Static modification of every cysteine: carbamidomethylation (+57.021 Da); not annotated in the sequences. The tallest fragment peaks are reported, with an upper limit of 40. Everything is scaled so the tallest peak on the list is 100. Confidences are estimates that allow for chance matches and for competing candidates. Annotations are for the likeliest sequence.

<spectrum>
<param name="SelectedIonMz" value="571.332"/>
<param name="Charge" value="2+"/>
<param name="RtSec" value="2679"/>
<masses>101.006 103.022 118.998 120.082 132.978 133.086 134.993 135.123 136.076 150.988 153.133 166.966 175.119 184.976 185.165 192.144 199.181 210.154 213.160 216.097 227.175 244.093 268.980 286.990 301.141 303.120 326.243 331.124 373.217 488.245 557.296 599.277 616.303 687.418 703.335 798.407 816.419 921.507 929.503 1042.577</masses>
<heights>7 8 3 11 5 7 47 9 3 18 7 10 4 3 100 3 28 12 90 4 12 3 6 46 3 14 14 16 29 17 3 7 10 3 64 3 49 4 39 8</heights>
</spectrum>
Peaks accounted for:
153.133  y1+
210.154  y2+
373.217  y3+
488.245  y4+
616.303  y5+
703.335  y6+
816.419  y7+
929.503  y8+
213.160  b2+
326.243  b3+
135.123  y1-H2O+
192.144  y2-H2O+
599.277  y5-NH3+
798.407  y7-H2O+
185.165  a2+
199.181  internal LL-CO
216.097  internal SQ
227.175  internal LL
244.093  internal QD
331.124  internal SQD
136.076  imm. Y
Proposed peptide: VLLLSQDYGK[Label:13C(6)], probability 0.99
Bonds covered: 8 of 9
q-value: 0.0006
From protein: Spectrin beta chain, non-erythrocytic 1 (Sptbn1, Q62261)
Species: Mus musculus
Neutral mass: 1140.649 Da
Residues whose order the peaks leave open: V1-L2

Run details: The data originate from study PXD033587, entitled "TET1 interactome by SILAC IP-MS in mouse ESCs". Sample from Mus musculus. Conditions of this sample: material: embryonic stem cells; silac mix: Tet1 FLAG IP (light) vs empty vector IP (heavy). The peptides result from digestion with trypsin. Mass spectrometer: LTQ Orbitrap Velos. Fragmentation method: HCD.